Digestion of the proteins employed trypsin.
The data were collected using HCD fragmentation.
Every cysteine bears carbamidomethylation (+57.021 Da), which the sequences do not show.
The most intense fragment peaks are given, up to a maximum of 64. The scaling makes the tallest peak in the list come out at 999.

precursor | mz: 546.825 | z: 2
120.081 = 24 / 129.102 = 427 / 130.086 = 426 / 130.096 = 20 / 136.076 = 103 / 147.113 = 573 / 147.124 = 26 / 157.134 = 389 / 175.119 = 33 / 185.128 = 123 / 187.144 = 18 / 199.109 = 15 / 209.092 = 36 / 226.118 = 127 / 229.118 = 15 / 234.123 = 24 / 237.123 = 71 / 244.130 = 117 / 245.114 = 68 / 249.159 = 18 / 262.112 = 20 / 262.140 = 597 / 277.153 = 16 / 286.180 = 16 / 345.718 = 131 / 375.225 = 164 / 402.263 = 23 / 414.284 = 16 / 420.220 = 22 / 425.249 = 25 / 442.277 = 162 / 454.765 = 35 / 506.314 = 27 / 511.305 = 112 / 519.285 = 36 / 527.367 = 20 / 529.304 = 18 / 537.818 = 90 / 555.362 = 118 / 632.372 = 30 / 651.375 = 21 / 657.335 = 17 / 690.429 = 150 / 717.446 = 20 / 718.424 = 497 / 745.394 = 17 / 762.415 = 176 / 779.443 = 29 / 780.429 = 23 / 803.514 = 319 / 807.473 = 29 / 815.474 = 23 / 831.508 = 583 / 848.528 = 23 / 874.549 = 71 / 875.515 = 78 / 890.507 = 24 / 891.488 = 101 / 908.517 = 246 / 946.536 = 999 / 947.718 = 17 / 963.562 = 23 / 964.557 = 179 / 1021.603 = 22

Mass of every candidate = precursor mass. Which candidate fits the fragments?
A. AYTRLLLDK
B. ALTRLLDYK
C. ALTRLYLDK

C fits best. Count the b and y ions that match: 8 for A, 12 for B and 16 for C.

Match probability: 0.99
Peaks accounted for:
* 946.536 = b8
* 262.140 = y2
* 831.508 = b7
* 147.113 = y1
* 718.424 = b6
* 129.102 = y1-H2O
* 130.086 = y1-NH3
* 157.134 = a2
* 803.514 = a7
* 908.517 = y7
* 375.225 = y3
* 442.277 = b4
* 690.429 = a6
* 185.128 = b2
* 555.362 = b5
* 244.130 = y2-H2O
* 511.305 = y8++
* 136.076 = Imm-Y
* 891.488 = y7-NH3
* 537.818 = precursor-H2O++
* 245.114 = y2-NH3
* 454.765 = y7++
* 807.473 = y6
* 425.249 = b4-NH3
* 890.507 = y7-H2O
* 1021.603 = y8
* 651.375 = y5
* 527.367 = a5
* 249.159 = int(LY-CO)
* 277.153 = int(LY)
* 286.180 = b3
* 414.284 = a4
* 229.118 = int(LD)